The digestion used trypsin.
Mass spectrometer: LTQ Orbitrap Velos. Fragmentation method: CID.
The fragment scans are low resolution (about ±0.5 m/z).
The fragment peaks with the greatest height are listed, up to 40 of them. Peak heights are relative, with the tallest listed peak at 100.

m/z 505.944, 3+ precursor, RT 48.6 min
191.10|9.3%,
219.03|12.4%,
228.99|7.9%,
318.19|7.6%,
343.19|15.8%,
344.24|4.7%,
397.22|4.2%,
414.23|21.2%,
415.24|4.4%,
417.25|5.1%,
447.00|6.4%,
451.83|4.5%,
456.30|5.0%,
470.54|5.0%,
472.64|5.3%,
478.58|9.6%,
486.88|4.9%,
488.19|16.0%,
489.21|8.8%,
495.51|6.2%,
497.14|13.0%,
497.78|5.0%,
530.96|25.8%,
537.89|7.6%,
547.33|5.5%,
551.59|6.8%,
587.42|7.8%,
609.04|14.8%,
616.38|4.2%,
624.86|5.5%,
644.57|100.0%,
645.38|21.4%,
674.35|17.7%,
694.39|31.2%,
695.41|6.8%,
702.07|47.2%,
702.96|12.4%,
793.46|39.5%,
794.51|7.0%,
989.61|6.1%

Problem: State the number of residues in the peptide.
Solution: A total of 14 residues.

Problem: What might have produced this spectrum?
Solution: IDAGVFEKEIAPAR
Estimated confidence: 99%
Could also be: none in contention

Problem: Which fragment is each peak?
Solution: 343.19 y3, 397.22 y4-NH3, 414.23 y4, 415.24 y4+i, 456.30 b5, 495.51 b9(2+), 530.96 y9(2+), 587.42 b11(2+), 609.04 y11(2+), 644.57 y12(2+), 702.07 y13(2+), 989.61 b9